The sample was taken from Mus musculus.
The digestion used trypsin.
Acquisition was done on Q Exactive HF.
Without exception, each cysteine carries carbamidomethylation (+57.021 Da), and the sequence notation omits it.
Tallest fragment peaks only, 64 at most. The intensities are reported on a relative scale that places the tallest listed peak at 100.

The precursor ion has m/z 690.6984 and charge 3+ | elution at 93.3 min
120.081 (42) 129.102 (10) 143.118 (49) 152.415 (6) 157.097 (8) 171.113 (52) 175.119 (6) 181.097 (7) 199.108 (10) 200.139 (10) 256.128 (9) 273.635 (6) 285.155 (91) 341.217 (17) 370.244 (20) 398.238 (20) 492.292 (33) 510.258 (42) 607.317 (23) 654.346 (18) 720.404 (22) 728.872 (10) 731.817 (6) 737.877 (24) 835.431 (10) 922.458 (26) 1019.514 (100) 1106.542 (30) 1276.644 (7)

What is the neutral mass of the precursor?
It comes to 2069.073 Da, via (m/z − 1.00728) × 3.

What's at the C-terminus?
R = arginine.

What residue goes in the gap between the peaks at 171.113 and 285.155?
Observed difference: 114.042. Matching residue: asparagine (N). Residue mass: 114.043.

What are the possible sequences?
GINLPTPTGLSPSDLDAFVR
Estimated probability: 0.99

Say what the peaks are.
120.081 → imm F
143.118 → a2
171.113 → b2
175.119 → y1
181.097 → PT-H2O internal
199.108 → PT internal
256.128 → PTG internal
285.155 → b3
341.217 → INL internal
370.244 → a4
398.238 → b4
492.292 → y4
510.258 → y9²⁺
607.317 → y5
720.404 → y6
728.872 → y14-H2O²⁺
737.877 → y14²⁺
835.431 → y7
922.458 → y8
1019.514 → y9
1106.542 → y10
1276.644 → y12

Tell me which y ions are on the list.
y1, y4, y5, y6, y7, y8, y9, y10, y12 and y14.